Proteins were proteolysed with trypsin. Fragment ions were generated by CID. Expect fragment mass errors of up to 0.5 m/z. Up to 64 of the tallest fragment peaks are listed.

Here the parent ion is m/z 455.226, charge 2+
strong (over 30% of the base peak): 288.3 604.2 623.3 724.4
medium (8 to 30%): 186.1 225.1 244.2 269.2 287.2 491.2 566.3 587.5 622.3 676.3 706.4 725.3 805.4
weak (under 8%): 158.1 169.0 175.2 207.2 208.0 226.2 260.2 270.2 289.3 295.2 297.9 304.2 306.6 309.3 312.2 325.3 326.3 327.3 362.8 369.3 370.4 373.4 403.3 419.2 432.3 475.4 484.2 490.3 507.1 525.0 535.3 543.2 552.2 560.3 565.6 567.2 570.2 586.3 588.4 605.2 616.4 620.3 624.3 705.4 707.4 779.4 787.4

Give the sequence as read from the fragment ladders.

The precursor at m/z 455.226, charge 2+, has a neutral mass of 908.437 Da.

y fragments, read from the C-terminus, starting with one water and one proton (19.018):
y1 175.2: +156.2 = R
y2 288.3: +113.1 = L/I
y3 403.3: +115.0 = D
y4 566.3: +163.0 = Y
y5 623.3: +57.0 = G
y6 724.4: +101.1 = T
The whole peptide (MH+) lies 185.0 above the last y ion, matching perhaps A + N, or G + K/Q (order unknown)

b ladder (N-terminus first), start = proton (1.007):
b2 186.1: +185.1 = perhaps A + N, or G + K/Q (order unknown)
b3 287.2: +101.1 = T
b5 507.1: +219.9 = perhaps G + Y (order unknown)
b6 622.3: +115.2 = D
Last b -> MH+ - H2O (whole peptide): 269.1 = perhaps L/I + R (order unknown)

These singly charged ions give only part of the sequence: {185.1}TGYDLR. Read L as L or I.

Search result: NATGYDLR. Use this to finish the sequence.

NA weighs 185.080, for the gap of 185.1.
The whole peptide comes to 908.435 Da, against 908.437 measured.

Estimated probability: 0.99
Peaks accounted for: b2-NH3 169.0; y1 175.2; b2 186.1; b3-H2O 269.2; b3 287.2; y2 288.3; y3 403.3; b5-NH3 490.3; b5 507.1; y4 566.3; y4 iso1 567.2; b6-H2O 604.2; b6 622.3; y5 623.3; y5 iso1 624.3; y6-H2O 706.4; y6 724.4; y6 iso1 725.3